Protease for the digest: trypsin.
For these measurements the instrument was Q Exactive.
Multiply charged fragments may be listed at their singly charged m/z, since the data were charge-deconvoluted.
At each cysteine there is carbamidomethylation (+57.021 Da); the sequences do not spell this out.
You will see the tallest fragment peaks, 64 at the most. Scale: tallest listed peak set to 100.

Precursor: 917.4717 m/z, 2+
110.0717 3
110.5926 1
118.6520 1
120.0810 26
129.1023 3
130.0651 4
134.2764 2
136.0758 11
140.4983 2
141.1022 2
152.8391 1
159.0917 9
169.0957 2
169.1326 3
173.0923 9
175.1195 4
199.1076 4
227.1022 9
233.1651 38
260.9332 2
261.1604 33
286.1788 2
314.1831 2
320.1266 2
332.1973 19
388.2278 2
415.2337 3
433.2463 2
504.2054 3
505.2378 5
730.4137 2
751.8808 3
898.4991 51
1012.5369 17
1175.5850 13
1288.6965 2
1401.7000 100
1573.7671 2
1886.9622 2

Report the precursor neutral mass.
By the relation M = (m/z − 1.00728) × 2, M is 1832.929 Da.

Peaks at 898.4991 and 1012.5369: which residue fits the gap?
Delta = 114.0378; match: asparagine (N) (residue mass 114.0429).

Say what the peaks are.
- 175.12: y1 +R
- 730.41: y6
- 898.50: y8 +PA
- 1012.54: y9 +N
- 1401.70: y12 +PEY
- 751.88: y13 2+ +T
- 1573.77: y14 +A
- 261.16: b2 +FI
- 332.20: b3 +A
- 433.25: b4 +T
- 314.18: b3-H2O
- 415.23: b4-H2O
- 233.17: a2
- 141.10: internal PA-CO
- 169.10: internal PA
- 173.09: internal AT
- 199.11: internal TP
- 227.10: internal PE
- 286.18: internal IAT
- 120.08: imm F
- 136.08: imm Y

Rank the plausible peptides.
#1 FIATPEYNPAVEEVVR (confidence 99%)

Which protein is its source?
IQ motif and ubiquitin-like domain-containing protein (Tb07.13M20.660, Q57Y89), residues 659 to 674.

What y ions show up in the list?
y1, y6, y8, y9, y12, y13 and y14.

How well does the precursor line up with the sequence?
The calculated m/z equals 917.4727; accordingly, the error equals -1.1 ppm.

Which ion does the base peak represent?
For m/z 1401.7000, the assignment is y12: the last 12 residues (PEYNPAVEEVVR), charge 1+.